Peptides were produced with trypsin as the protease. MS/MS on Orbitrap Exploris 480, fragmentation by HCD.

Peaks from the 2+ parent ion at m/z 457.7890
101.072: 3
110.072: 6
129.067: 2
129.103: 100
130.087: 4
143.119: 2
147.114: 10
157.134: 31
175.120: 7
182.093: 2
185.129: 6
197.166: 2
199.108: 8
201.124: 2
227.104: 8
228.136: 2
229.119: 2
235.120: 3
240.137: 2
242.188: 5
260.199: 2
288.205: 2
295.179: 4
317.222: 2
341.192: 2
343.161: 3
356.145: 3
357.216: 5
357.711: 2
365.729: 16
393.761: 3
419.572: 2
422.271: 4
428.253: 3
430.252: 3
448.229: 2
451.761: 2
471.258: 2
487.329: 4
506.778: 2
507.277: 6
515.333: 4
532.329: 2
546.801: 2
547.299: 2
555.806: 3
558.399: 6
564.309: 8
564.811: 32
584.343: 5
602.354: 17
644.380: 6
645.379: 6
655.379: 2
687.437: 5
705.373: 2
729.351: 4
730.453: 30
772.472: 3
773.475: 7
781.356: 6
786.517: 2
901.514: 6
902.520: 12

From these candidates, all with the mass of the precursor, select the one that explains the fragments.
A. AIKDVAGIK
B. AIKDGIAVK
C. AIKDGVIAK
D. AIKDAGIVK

Choice A (AIKDVAGIK).

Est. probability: 0.99
Annotated peaks: 129.103 y1-H2O, 130.087 y1-NH3, 147.114 y1, 157.134 a2, 185.129 b2, 228.136 int(VAG), 260.199 y2, 317.222 y3, 343.161 int(DVAG), 357.216 y7-NH3^2+, 365.729 y7^2+, 422.271 y8^2+, 428.253 b4, 487.329 y5, 584.343 y6-H2O, 602.354 y6, 655.379 b7, 730.453 y7
Likely also present: LKPEEKENLLR/3 at m/z 456.93, with 175.120 y1, 242.188 b2, 288.205 y2, 515.333 y4, 644.380 y5, 772.472 y6, 901.514 y7